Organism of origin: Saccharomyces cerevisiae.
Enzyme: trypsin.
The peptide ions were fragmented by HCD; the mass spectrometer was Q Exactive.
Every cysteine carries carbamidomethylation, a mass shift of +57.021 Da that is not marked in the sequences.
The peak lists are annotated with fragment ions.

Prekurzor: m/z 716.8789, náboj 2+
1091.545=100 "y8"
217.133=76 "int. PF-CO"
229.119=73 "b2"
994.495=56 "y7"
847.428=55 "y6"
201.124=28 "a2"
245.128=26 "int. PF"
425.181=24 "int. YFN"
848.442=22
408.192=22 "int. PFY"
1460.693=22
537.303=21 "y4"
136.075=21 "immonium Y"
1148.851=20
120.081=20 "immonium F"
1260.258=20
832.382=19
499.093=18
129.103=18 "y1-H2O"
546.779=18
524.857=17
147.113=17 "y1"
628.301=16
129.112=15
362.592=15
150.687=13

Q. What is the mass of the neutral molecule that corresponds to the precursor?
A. That works out to 1431.743 Da: (m/z − 1.00728) × 2.

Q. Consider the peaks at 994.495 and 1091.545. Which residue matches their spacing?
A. It works out to 97.050, which fits proline (P) (residue mass 97.053).

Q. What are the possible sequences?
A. LDIPFYFNYIK
Confidence: 0.99
Close rivals: nothing close

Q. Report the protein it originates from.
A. Bromodomain-containing factor 1 (BDF1, P35817), residues 182 to 192.

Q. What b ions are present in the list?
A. b2.

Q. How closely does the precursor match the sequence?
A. m/z (calc) = 716.8792; error = -0.4 ppm.

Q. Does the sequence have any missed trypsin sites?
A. No missed cleavages.